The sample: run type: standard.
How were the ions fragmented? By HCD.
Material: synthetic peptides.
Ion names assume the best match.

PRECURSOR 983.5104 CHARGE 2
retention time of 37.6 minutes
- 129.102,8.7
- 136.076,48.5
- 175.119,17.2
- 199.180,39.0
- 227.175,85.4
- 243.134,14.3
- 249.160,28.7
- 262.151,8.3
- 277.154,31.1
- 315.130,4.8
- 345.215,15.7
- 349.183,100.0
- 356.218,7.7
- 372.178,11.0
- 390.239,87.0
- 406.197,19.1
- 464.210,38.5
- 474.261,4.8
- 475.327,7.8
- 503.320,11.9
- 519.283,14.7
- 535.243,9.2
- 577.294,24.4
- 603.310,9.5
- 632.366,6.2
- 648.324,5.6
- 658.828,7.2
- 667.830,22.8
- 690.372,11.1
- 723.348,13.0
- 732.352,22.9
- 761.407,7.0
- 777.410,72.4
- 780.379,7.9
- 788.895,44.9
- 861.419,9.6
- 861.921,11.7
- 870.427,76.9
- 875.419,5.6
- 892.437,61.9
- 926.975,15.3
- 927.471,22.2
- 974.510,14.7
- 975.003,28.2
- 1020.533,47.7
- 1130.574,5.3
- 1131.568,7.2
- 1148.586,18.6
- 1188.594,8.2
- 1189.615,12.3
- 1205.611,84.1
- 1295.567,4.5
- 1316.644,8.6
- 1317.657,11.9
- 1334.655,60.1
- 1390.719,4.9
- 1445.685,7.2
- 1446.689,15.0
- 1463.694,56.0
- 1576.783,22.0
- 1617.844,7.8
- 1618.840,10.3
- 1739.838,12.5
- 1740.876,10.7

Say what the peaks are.
175.119 [y1], 262.151 [y2], 349.183 [y3], 464.210 [y4], 577.294 [y5], 690.372 [y6], 777.410 [y7], 892.437 [y8], 1020.533 [y9], 1148.586 [y10], 1205.611 [y11], 603.310 [y11²⁺], 1334.655 [y12], 667.830 [y12²⁺], 1463.694 [y13], 732.352 [y13²⁺], 1576.783 [y14], 788.895 [y14²⁺], 1739.838 [y15], 870.427 [y15²⁺], 926.975 [y16²⁺], 227.175 [b2], 390.239 [b3], 503.320 [b4], 632.366 [b5], 761.407 [b6], 1189.615 [b10], 1617.844 [b14], 1130.574 [y10-H2O], 1131.568 [y10-NH3], 1188.594 [y11-NH3], 1316.644 [y12-H2O], 658.828 [y12-H2O²⁺], 1445.685 [y13-H2O], 723.348 [y13-H2O²⁺], 780.379 [y14-NH3²⁺], 861.419 [y15-H2O²⁺], 861.921 [y15-NH3²⁺], 199.180 [a2], 475.327 [a4], 974.510 [parent-H2O²⁺], 975.003 [parent-NH3²⁺], 243.134 [LE internal], 249.160 [LY-CO internal], 277.154 [LY internal], 315.130 [EGQ internal], 372.178 [LEE internal], 406.197 [YLE internal], 519.283 [LYLE internal], 535.243 [YLEE internal], 136.076 [imm Y], 927.471 [y16²⁺ isotope], 1317.657 [y12-H2O isotope], 1618.840 [b14 isotope]

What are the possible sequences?
LLYLEEGQKDSLIDSSR
Estimated probability: 99%

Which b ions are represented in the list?
b2, b3, b4, b5, b6, b10 and b14.

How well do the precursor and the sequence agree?
Calculated m/z 983.5100 implies an error of +0.4 ppm.

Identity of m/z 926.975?
Peak at m/z 926.975, assigned y16²⁺: the last 16 residues (LYLEEGQKDSLIDSSR), charge 2+.

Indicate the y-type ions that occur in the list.
y1, y2, y3, y4, y5, y6, y7, y8, y9, y10, y11, y12, y13, y14, y15 and y16.